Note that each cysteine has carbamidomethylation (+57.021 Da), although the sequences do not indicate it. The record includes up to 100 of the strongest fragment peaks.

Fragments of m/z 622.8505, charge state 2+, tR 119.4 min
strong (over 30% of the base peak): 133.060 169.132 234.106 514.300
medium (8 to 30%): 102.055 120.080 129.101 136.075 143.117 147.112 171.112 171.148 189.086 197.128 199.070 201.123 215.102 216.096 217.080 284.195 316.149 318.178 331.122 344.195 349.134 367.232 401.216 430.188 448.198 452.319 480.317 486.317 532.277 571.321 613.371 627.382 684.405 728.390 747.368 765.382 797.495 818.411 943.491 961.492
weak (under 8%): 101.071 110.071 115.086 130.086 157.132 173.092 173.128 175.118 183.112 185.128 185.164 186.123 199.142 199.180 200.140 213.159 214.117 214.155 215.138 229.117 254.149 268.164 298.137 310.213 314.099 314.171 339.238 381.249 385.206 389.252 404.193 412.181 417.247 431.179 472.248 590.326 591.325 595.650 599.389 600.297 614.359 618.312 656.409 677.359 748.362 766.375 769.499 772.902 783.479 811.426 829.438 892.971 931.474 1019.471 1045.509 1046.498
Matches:
#1 LGIPVFGIVDTN (99%)
Modifications: none
Elemental formula: C58H93N13O17
Calculated mass: 1243.6812 Da
Explained intensity: 58%
Cleavages seen: 10 of 11
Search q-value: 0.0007
Termini: one end was not made by the enzyme
Residues whose order the peaks leave open: L1-G2
Assignments:
y1: 133.06
y2: 234.11
y3: 349.13
y4: 448.20
y6: 618.31
y7: 765.38
y9: 961.49
b2: 171.11
b3: 284.20
b4: 381.25
b5: 480.32
b6: 627.38
b7: 684.41
b8: 797.50
y2-18: 216.10
y2-17: 217.08
y3-18: 331.12
y4-18: 430.19
y4-17: 431.18
y6-18: 600.30
y7-18: 747.37
y9-18: 943.49
a2: 143.12
a5: 452.32
a6: 599.39
a7: 656.41
internal GIP: 268.16
internal VDT-18: 298.14
internal IPV: 310.21
internal VDT: 316.15
internal FGI: 318.18
internal PVF: 344.20
internal GIPV: 367.23
internal GIVD: 385.21
internal PVFG: 401.22
internal VFGI: 417.25
internal PVFGI: 514.30
internal PVFGIV: 613.37
imm(F): 120.08

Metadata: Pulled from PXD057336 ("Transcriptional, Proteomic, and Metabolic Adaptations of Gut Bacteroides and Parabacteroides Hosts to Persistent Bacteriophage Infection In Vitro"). The protease here was trypsin. The measurements used Orbitrap Exploris 480 as the mass spectrometer and HCD for fragmentation.